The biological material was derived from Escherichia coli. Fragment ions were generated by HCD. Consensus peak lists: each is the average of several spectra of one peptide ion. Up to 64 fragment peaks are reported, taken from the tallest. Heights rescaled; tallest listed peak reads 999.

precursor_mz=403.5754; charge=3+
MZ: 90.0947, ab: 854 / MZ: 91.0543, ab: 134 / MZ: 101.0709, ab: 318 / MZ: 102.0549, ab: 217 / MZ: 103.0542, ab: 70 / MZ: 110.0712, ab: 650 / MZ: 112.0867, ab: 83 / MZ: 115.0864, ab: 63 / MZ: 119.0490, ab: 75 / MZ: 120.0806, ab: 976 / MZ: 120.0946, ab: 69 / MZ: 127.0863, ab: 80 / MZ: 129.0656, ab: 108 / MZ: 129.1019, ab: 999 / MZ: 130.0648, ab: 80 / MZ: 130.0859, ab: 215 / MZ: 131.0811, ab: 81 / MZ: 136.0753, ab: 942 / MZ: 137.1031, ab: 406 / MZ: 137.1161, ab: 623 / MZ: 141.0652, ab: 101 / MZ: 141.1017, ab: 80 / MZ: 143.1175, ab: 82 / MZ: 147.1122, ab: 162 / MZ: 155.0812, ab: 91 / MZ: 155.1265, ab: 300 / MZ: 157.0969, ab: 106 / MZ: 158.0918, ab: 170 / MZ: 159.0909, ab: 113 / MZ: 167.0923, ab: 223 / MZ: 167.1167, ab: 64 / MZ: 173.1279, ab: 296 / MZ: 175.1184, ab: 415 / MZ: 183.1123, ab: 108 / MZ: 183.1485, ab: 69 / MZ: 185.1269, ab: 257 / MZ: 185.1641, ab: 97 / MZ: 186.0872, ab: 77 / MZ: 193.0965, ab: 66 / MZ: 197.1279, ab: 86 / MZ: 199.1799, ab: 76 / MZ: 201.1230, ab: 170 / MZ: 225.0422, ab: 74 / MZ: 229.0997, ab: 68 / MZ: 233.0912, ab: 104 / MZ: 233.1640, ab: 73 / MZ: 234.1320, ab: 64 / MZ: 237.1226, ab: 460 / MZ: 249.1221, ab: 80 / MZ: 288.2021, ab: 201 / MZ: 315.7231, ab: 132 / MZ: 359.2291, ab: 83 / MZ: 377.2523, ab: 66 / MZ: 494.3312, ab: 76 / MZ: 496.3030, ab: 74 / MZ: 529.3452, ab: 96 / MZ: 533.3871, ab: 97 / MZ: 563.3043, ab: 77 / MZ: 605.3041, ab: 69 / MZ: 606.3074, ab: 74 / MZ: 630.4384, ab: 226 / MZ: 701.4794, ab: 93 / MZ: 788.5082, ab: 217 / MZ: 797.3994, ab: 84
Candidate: GVTYSAPLR[Label:13C(6)15N(4)]VK[Label:13C(6)15N(2)]
Assignment confidence: almost certain
PTMs: a heavy SILAC label on R9 and a heavy SILAC label on K11
Calculated mass: 1207.7044 Da
Share of listed intensity explained: 30%
Protein match: DNA-directed RNA polymerase subunit beta (rpoB, P0A8V2)
Taxon: Escherichia coli
Marked peaks: 129.1019 -> a2, 136.0753 -> Y immonium, 137.1161 -> y1-H2O, 155.1265 -> y1, 630.4384 -> y5, 788.5082 -> y7, 315.7231 -> y5++, 157.0969 -> b2, 533.3871 -> y4, 701.4794 -> y6, 377.2523 -> internal-PLR[Label:13C(6)15N(4)]